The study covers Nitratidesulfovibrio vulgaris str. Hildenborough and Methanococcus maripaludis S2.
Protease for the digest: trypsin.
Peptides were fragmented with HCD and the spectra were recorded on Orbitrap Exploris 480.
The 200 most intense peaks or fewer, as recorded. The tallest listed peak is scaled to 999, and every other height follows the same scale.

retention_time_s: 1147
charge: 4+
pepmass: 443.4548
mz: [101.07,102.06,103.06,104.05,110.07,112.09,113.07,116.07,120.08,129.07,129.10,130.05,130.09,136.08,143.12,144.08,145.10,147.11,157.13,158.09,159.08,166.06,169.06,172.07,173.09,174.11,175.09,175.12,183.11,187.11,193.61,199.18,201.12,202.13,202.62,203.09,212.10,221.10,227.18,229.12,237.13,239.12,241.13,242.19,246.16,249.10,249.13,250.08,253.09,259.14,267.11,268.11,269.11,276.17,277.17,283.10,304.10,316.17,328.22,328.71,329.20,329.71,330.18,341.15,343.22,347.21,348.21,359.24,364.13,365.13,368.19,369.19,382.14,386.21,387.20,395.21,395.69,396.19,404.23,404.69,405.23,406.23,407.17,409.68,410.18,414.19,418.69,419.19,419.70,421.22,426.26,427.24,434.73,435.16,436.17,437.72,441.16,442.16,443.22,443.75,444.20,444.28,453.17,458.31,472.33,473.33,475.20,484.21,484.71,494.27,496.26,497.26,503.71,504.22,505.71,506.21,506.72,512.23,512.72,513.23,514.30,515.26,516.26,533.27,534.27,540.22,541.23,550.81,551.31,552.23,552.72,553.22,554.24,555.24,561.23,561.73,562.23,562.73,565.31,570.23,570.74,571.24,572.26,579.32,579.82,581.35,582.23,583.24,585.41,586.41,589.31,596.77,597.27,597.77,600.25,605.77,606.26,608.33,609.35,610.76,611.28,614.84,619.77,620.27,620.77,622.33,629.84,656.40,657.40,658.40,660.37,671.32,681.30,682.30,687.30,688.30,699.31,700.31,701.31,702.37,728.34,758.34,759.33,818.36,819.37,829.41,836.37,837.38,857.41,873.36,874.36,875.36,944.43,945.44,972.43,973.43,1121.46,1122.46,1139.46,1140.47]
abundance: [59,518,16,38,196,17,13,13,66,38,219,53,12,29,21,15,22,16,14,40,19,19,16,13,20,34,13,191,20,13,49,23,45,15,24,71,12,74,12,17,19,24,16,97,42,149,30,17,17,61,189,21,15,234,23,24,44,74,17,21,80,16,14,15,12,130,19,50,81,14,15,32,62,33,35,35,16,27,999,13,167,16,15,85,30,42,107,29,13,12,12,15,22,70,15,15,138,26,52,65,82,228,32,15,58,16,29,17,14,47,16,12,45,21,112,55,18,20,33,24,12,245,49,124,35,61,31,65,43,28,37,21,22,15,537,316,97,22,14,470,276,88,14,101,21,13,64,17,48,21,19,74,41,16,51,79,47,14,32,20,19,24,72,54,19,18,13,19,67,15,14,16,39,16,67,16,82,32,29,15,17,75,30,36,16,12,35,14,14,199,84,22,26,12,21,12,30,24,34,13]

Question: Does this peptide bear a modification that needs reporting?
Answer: Negative.

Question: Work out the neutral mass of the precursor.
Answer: Using (m/z − 1.00728) × 4, the mass is 1769.790 Da.

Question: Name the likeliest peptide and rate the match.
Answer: EHDAFVHMGDVEGATR, firm, 99%

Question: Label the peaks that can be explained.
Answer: 101.07 = internal-GA-CO, 102.06 = a1, 103.06 = a1 isotope, 104.05 = immonium M, 110.07 = immonium H, 112.09 = immonium R-NH3, 120.08 = immonium F, 129.07 = internal-GA, 145.10 = internal-AT-CO, 158.09 = y1-NH3, 173.09 = internal-AT, 174.11 = y3++, 175.12 = y1, 193.61 = y4-H2O++, 201.12 = internal-VE-CO, 202.13 = internal-VE-CO isotope, 202.62 = y4++, 229.12 = internal-VE, 237.13 = internal-VH, 239.12 = a2, 249.10 = b2-H2O, 253.09 = internal-HD, 259.14 = y2-NH3, 267.11 = b2, 268.11 = b2 isotope, 269.11 = internal-HM, 276.17 = y2, 277.17 = y2 isotope, 304.10 = internal-MGD, 330.18 = y3-NH3, 347.21 = y3, 348.21 = y3 isotope, 364.13 = b3-H2O, 365.13 = b3-H2O isotope, 382.14 = b3, 386.21 = y4-H2O, 387.20 = y4-NH3, 404.23 = y4, 405.23 = y4 isotope, 406.23 = y4 2nd isotope, 409.68 = b7-H2O++, 410.18 = b7-H2O++ isotope, 418.69 = b7++, 419.19 = b7++ isotope, 419.70 = b7++ 2nd isotope, 441.16 = internal-HMGD, 442.16 = internal-HMGD isotope, 453.17 = b4, 475.20 = b8-H2O++, 484.21 = b8++, 484.71 = b8++ isotope, 503.71 = b9-H2O++, 504.22 = b9-H2O++ isotope, 512.72 = b9++, 515.26 = y5-H2O, 516.26 = y5-H2O isotope, 533.27 = y5, 534.27 = y5 isotope, 561.23 = b10-H2O++, 561.73 = b10-H2O++ isotope, 562.23 = b10-H2O++ 2nd isotope, 562.73 = b10-H2O++ 3rd isotope, 570.23 = b10++, 570.74 = b10++ isotope, 571.24 = b10++ 2nd isotope, 582.23 = b5-H2O, 583.24 = b5-H2O isotope, 600.25 = b5, 610.76 = b11-H2O++, 619.77 = b11++, 620.27 = b11++ isotope, 620.77 = b11++ 2nd isotope, 671.32 = a6, 681.30 = b6-H2O, 682.30 = b6-H2O isotope, 699.31 = b6, 700.31 = b6 isotope, 818.36 = b7-H2O, 836.37 = b7, 837.38 = b7 isotope, 1121.46 = b10-H2O, 1122.46 = b10-H2O isotope, 1139.46 = b10, 1140.47 = b10 isotope

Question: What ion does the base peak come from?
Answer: Ion: y4. m/z: 404.23. Corresponds to the last 4 residues (GATR), charge 1+.

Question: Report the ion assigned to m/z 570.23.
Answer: The ion at m/z 570.23 is b10++, corresponding to the first 10 residues (EHDAFVHMGD), charge 2+.

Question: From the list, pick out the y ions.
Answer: y1, y2, y3, y4 and y5.

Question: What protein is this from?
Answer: H(2)/formate:CoB-CoM heterodisulfide,ferredoxin reductase subunit A (hdrA, Q6LWL2, Methanococcus maripaludis), residues 101 to 116.